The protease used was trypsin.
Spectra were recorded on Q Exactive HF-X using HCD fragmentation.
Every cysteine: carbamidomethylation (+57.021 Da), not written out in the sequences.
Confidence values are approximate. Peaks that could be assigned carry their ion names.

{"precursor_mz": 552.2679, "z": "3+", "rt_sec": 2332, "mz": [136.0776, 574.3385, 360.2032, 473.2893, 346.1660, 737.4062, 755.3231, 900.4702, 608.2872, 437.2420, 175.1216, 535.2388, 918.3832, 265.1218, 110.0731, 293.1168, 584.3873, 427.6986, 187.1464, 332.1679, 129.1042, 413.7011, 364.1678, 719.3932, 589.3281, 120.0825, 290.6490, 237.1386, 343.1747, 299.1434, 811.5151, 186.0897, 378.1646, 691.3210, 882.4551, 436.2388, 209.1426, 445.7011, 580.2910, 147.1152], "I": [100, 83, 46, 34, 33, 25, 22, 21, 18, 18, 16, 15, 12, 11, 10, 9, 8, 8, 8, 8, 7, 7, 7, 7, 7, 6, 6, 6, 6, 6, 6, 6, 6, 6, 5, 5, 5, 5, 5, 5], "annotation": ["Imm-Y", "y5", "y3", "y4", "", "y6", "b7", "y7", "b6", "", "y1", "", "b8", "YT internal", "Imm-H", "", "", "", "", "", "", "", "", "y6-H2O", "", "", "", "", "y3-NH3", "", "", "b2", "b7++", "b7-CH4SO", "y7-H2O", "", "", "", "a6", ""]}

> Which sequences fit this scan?
  GQHDGLM[Oxidation]YYTIGQR, 99%

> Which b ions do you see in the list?
b2, b6, b7 and b8.

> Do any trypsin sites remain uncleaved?
No missed sites.